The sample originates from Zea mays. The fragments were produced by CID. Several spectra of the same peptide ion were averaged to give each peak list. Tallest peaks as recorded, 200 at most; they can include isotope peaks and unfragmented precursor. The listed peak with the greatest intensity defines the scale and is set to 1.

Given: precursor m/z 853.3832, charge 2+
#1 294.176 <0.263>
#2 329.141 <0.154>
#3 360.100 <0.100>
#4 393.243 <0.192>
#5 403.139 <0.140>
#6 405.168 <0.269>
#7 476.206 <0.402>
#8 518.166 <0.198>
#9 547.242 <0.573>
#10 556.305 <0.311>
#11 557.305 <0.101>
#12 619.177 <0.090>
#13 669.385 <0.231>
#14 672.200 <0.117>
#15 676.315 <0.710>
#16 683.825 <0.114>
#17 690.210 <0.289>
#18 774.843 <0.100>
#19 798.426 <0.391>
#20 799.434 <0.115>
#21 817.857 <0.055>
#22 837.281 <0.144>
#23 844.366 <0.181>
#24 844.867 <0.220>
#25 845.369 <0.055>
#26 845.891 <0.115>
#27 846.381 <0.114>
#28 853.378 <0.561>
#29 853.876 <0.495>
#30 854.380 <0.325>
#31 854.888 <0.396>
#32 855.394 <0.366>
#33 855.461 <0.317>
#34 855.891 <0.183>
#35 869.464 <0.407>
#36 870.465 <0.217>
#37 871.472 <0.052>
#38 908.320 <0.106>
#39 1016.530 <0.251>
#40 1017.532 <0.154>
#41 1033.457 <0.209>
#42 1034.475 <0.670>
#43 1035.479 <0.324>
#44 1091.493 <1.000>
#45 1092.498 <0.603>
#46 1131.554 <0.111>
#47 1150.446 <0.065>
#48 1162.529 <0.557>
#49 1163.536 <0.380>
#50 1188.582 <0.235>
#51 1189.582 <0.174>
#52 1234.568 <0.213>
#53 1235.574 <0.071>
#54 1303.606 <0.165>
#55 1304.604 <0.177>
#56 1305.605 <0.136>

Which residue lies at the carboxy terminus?
Lysine (K).

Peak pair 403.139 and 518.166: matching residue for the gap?
Here the gap is 115.027, a match for aspartate (D) with its residue mass of 115.027.

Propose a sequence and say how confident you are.
ASDEDGDFAELYVFK
How sure: near certain, 99%

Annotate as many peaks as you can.
mz,ion
294.176,y2
393.243,y3
556.305,y4
669.385,y5
798.426,y6
869.464,y7
1016.530,y8
1131.554,y9
1188.582,y10
1303.606,y11
817.857,y14 2+
403.139,b4
518.166,b5
690.210,b7
837.281,b8
908.320,b9
1150.446,b11
672.200,b7-H2O
844.366,parent-H2O 2+
844.867,parent-NH3 2+
853.378,parent 2+
360.100,DED internal
557.305,y4 isotope
799.434,y6 isotope
845.369,parent-NH3 2+ isotope
853.876,parent 2+ isotope
854.380,parent 2+ 2nd isotope
854.888,parent 2+ 3rd isotope
870.465,y7 isotope
871.472,y7 2nd isotope
1017.532,y8 isotope
1189.582,y10 isotope
1304.604,y11 isotope
1305.605,y11 2nd isotope

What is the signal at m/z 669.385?
That peak, m/z 669.385, is y5: the last 5 residues (LYVFK), charge 1+.

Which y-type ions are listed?
y2, y3, y4, y5, y6, y7, y8, y9, y10, y11 and y14.

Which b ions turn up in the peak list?
b4, b5, b7, b8, b9 and b11.